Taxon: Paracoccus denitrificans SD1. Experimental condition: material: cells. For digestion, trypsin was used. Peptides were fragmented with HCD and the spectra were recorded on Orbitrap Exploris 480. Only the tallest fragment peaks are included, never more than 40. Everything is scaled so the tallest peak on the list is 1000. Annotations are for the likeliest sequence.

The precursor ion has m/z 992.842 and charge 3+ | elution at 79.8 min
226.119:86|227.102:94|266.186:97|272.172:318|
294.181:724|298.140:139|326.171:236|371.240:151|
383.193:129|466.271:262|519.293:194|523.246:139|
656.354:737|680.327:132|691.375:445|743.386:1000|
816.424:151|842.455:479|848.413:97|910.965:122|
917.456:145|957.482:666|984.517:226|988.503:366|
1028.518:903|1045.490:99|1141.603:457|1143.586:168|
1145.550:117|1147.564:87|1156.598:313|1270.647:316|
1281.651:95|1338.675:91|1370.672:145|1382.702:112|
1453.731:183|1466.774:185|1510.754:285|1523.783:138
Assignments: {"y2": 272.172, "y3": 371.240, "y6": 656.354, "y7": 743.386, "y8": 842.455, "y9": 957.482, "y10": 1028.518, "y11": 1141.603, "y12": 1270.647, "y14": 1466.774, "y15": 1523.783, "y18^2+": 910.965, "b5": 466.271, "b7": 691.375, "b10": 988.503, "b12": 1156.598, "b14": 1382.702, "b15": 1453.731, "b16": 1510.754, "internal PQ": 226.119, "internal PE": 227.102, "internal PPV": 294.181, "internal PEA": 298.140, "internal PVE": 326.171, "internal GPVE": 383.193, "internal PPVPQ": 519.293}
Leading candidate: ATPPVPQPEAPAPEAGPVEIADVSPGMVPR [99%]
Molecular formula: C132H210N34O42S
Calculated mass: 2975.5063 Da
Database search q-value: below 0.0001
Protein match: HemY domain protein (Pden_1995, A1B3J3)
Species: Paracoccus denitrificans
Measured neutral mass: 2975.504 Da